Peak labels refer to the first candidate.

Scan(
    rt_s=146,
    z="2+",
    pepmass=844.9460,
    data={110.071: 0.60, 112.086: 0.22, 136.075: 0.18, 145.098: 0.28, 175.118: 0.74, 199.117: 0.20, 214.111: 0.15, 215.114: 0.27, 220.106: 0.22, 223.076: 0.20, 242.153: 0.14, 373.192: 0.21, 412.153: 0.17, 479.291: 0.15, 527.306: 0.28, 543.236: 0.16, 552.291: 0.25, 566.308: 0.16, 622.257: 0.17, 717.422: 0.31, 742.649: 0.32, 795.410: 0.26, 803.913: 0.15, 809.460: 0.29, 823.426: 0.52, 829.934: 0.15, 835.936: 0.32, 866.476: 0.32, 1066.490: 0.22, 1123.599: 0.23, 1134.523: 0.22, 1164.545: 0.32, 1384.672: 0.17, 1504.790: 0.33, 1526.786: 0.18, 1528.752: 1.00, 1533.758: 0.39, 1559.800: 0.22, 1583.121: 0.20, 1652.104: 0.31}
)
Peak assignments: 175.12 y1 +R, 809.46 y9, 866.48 y10 +G, 1123.60 y12 +EQ, 566.31 b3 +(+304.21)-SSS, 215.11 y2-NH3, 835.94 prec-H2O 2+, 112.09 R-NH3 immonium
Likeliest peptide: (+304.21)-SSSEQGPGPAAALGR, probability 0.90
Modified residues: a TMTpro tag on the N-terminus; Theoretical neutral mass: 1687.8814 Da; Error: -2.3 ppm; Bonds covered: 4 of 14; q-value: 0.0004; Residues the ladder does not order: S1-S3, E4-Q5, P7-G14

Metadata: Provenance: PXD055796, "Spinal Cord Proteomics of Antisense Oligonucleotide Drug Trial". Biological source: Homo sapiens. Experimental condition: run type: fraction series; material: spinal cord tissue; extract: high-pH reversed-phase peptide fraction; fraction: 57. Digestion enzyme: trypsin. Acquired on Orbitrap Astral with HCD.